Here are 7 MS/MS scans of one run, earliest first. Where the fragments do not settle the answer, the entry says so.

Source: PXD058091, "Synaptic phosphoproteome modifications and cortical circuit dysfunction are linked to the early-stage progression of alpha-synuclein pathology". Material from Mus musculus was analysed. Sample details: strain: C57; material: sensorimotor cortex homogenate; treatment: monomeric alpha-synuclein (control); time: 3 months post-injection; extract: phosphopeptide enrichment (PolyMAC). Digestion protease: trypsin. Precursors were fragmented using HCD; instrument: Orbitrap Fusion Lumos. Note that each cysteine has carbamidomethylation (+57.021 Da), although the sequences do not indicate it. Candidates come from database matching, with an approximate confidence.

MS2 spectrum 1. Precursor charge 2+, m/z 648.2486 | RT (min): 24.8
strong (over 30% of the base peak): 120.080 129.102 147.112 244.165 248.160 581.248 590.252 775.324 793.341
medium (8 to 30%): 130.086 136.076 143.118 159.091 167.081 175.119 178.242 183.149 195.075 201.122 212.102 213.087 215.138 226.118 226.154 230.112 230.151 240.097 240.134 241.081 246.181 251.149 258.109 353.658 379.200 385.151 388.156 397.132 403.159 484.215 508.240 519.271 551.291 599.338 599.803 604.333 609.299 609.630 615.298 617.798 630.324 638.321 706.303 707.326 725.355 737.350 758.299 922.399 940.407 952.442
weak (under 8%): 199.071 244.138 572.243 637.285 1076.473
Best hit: QEFSS[Phospho]EEMTK
Estimated confidence: 95%
Modified residues: phosphorylation on S5
Precursor neutral mass: 1294.483 Da
Annotated peaks: immonium F 120.080, y1-H2O 129.102, y1-NH3 130.086, y1 147.112, a2 230.112, y2-H2O 230.151, b2-H2O 240.097, b2-NH3 241.081, y2 248.160, b2 258.109, y6-H3PO4++ 353.658, y3 379.200, y4 508.240, y5 637.285, y6-H3PO4 706.303, y7-H3PO4 793.341, y8-H3PO4 940.407

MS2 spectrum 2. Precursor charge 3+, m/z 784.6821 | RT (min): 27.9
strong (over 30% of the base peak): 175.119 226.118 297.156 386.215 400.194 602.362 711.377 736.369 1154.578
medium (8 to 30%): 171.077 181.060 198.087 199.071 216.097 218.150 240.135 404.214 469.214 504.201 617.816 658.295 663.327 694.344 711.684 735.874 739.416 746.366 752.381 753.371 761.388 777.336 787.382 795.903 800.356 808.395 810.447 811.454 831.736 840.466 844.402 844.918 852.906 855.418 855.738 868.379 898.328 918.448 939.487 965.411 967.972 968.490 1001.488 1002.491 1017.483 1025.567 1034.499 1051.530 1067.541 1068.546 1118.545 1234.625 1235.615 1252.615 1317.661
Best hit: SRSS[Phospho]PSTDHYSQEVPVEPNR
Estimated confidence: 55%
Competing matches: S[Phospho]RSSPSTDHYSQEVPVEPNR (prob. 25%); SRS[Phospho]SPSTDHYSQEVPVEPNR (prob. 10%)
The peaks do not settle the modification site.
Source protein: Protein Shroom2 (Shroom2, A2ALU4)
Species: Mus musculus
Precursor neutral mass: 2351.024 Da
Annotated peaks (first sequence): y1 175.119, y3 386.215, b4-H3PO4 400.194, y6-NH3 694.344, y6 711.377, b8-H3PO4 800.356, y7 810.447, b8 898.328, y8 939.487, y9 1067.541, y10 1154.578

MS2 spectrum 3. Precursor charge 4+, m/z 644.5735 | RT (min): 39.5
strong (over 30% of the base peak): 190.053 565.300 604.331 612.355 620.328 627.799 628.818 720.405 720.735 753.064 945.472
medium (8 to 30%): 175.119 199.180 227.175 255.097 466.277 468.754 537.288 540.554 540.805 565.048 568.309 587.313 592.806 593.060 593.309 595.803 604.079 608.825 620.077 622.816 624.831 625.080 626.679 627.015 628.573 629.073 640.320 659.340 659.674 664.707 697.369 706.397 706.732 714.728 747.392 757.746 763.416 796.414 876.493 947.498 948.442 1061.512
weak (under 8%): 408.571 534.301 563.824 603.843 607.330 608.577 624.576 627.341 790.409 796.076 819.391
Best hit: [Acetyl]-M[Oxidation]EPALGSERRS[Phospho]PPGPGVPRPPPR
Estimated confidence: 60%
Competing matches: [Acetyl]-M[Oxidation]EPALGS[Phospho]ERRSPPGPGVPRPPPR (prob. 30%)
The peaks do not settle the modification site.
Source protein: Transmembrane protein 163 (Tmem163, Q8C996)
Species: Mus musculus
Precursor neutral mass: 2574.265 Da
Annotated peaks (first sequence): y1 175.119, b1 190.053, b2-CH4SO 255.097, y12+++ 408.571, y4 466.277, y11++ 563.824, y21++++ 565.048, y21++++ M+1 565.300, y15+++ 568.309, y12-NH3++ 603.843, y12++ 612.355, prec-H3PO4++++ 620.077, prec-H3PO4++++ M+1 620.328, b11-H3PO4++ 627.799, prec-CH4SO++++ 628.573, y17+++ 640.320, y18+++ 659.340, y18+++ M+1 659.674, y21+++ 753.064, y22+++ 796.076, y22+++ M+1 796.414

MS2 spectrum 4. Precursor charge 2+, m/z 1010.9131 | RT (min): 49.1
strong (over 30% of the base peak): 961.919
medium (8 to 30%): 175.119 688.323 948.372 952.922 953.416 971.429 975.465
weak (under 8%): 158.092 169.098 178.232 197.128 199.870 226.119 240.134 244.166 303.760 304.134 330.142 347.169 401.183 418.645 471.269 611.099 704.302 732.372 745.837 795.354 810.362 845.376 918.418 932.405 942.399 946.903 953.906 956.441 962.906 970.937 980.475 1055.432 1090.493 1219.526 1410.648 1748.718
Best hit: SFS[Phospho]EDREDGWGQSLGDR
Estimated confidence: 65%
Competing matches: S[Phospho]FSEDREDGWGQSLGDR (prob. 25%)
The peaks do not settle the modification site.
Source protein: Microtubule-associated serine/threonine-protein kinase 3 (Mast3, Q3U214)
Species: Mus musculus
Precursor neutral mass: 2019.812 Da
Annotated peaks (first sequence): y1-NH3 158.092, y1 175.119, b3-H3PO4 304.134, y3-NH3 330.142, y3 347.169, y12++ 688.323, b6-H3PO4 704.302, y7 732.372, y13++ 745.837, y14++ 810.362, y16-H3PO4++ 918.418, b8-H3PO4 948.372, prec-H3PO4++ 961.919, y9 975.465, y10 1090.493, y11 1219.526, b16-H3PO4 1748.718

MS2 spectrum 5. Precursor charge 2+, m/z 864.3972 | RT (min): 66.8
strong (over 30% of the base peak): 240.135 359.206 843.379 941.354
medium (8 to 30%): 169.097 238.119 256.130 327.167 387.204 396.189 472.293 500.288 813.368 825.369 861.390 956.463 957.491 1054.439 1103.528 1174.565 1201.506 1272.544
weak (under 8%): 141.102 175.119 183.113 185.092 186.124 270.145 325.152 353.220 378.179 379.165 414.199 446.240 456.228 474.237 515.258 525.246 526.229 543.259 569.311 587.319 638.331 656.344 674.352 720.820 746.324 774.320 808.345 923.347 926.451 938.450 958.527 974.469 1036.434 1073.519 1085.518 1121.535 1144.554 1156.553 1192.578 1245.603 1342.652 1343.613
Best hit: LSSPAAFLPACSS[Phospho]PSR
Estimated confidence: 65%
Competing matches: LSSPAAFLPACS[Phospho]SPSR (prob. 35%)
The peaks do not settle the modification site.
Source protein: C2 domain-containing protein 5 (C2cd5, Q7TPS5)
Species: Mus musculus
Precursor neutral mass: 1726.780 Da
Annotated peaks (first sequence): int. PA-CO 141.102, int. PA 169.097, y1 175.119, b2-H2O 183.113, int. SP 185.092, int. SPA-H2O 238.119, int. PAA 240.135, int. SPA 256.130, b3-H2O 270.145, int. SPAA 327.167, y3 359.206, int. PAAF 387.204, int. PAAFL 500.288, y5-H3PO4 515.258, b7-H2O 656.344, b7 674.352, y13++ 720.820, y7-H3PO4 746.324, y8-H3PO4 843.379, y8-H2O 923.347, y8 941.354, y9-H3PO4 956.463, y9-H2O 1036.434, y9 1054.439, y10-H3PO4 1103.528, y11-H3PO4 1174.565, y10 1201.506, y12-H3PO4 1245.603, y11 1272.544, y13-H3PO4 1342.652

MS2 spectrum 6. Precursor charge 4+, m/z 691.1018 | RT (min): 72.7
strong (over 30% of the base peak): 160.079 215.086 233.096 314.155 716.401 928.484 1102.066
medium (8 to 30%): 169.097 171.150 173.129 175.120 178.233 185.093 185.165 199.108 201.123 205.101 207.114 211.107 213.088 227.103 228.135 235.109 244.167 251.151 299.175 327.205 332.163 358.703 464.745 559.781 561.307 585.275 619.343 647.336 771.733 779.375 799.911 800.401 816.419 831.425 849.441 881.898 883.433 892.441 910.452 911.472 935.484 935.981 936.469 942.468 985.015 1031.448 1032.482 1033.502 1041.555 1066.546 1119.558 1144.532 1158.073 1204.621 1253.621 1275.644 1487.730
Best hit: MTVVQAYVGDVHYKEIPDPSSINAK
Estimated confidence: 99%
Modified residues: none
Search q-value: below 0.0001
Source protein: Plasma membrane calcium-transporting ATPase 2 (Atp2b2, Q9R0K7)
Species: Mus musculus
Precursor neutral mass: 2760.378 Da
Annotated peaks: int. PS 185.093, y2-NH3 201.123, a2 205.101, int. AY-CO 207.114, int. PD 213.088, b2-H2O 215.086, int. VQ 228.135, b2 233.096, int. AY 235.109, int. VQA 299.175, b3-H2O 314.155, int. VVQ 327.205, b3 332.163, y7++ 358.703, y9++ 464.745, y6 619.343, y7 716.401, y14++ 799.911, y8 831.425, y15++ 849.441, y9-H2O 910.452, y9 928.484, y17++ 935.484, y17++ M+1 935.981, y18++ 985.015, y10 1041.555, y19++ 1066.546, y20++ 1102.066

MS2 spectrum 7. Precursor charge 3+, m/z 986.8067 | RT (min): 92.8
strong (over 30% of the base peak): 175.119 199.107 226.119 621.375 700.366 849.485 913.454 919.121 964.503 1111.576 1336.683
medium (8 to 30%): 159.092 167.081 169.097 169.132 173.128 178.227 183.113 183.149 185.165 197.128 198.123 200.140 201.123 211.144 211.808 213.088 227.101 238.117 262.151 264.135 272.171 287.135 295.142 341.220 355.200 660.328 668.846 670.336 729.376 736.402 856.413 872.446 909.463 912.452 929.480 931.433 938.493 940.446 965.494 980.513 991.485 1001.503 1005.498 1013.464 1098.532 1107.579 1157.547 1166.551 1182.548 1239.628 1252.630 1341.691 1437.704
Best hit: LSAS[Phospho]PPGHPTPIDGGASPQFDLDVFISR
Estimated confidence: 75%
Competing matches: LSASPPGHPT[Phospho]PIDGGASPQFDLDVFISR (prob. 10%)
The peaks do not settle the modification site.
Source protein: Mitogen-activated protein kinase 4 (Mapk4, Q6P5G0)
Species: Mus musculus
Precursor neutral mass: 2957.398 Da
Annotated peaks (first sequence): a2 173.128, y1 175.119, b2-H2O 183.113, b2 201.123, y2 262.151, y5 621.375, y11-NH3++ 660.328, y11++ 668.846, b8-H3PO4 729.376, y6 736.402, y7 849.485, y8 964.503, y9 1111.576, y10 1239.628, b13-H3PO4 1252.630, y11 1336.683, b16-H3PO4 1437.704